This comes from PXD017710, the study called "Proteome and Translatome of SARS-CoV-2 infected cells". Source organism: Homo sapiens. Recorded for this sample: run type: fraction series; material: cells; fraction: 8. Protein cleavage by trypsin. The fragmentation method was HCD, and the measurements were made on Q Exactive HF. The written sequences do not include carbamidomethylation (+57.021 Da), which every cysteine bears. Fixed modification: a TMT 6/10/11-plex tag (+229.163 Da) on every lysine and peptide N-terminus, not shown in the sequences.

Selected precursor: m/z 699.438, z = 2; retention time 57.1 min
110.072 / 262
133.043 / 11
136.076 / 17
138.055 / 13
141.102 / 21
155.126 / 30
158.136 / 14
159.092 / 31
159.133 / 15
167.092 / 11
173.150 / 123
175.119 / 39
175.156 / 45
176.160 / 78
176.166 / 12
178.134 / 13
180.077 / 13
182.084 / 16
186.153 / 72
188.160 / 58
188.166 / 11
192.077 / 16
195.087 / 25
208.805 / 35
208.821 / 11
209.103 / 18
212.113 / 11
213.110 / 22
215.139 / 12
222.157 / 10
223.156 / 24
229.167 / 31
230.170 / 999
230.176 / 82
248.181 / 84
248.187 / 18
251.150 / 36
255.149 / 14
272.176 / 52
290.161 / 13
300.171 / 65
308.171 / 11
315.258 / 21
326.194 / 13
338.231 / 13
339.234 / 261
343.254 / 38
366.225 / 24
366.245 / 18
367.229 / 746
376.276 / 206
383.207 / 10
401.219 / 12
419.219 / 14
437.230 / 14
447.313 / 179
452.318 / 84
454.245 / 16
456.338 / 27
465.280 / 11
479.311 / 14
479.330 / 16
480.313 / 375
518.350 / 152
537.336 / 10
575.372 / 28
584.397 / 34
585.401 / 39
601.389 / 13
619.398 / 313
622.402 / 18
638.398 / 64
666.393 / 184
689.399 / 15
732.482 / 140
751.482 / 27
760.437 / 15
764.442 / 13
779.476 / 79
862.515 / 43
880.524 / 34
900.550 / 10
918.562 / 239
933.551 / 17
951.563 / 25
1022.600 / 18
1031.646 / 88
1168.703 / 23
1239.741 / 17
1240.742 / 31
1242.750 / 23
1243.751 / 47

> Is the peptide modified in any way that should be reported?
None.

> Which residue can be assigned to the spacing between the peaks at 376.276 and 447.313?
The spacing comes out at 71.037. That corresponds to alanine (A), residue mass 71.037.

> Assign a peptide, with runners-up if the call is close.
1. HIWITAAK, probability 99%

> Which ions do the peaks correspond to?
376.276,y1
447.313,y2
518.350,y3
619.398,y4
732.482,y5
918.562,y6
1031.646,y7
367.229,b1
480.313,b2
666.393,b3
779.476,b4
880.524,b5
951.563,b6
1022.600,b7
601.389,y4-H2O
900.550,y6-H2O
862.515,b5-H2O
933.551,b6-H2O
339.234,a1
452.318,a2
638.398,a3
751.482,a4
215.139,internal IT
272.176,internal IW-CO
300.171,internal IW
383.207,internal WIT-H2O
401.219,internal WIT
110.072,imm. H
159.092,imm. W
230.170,intact tag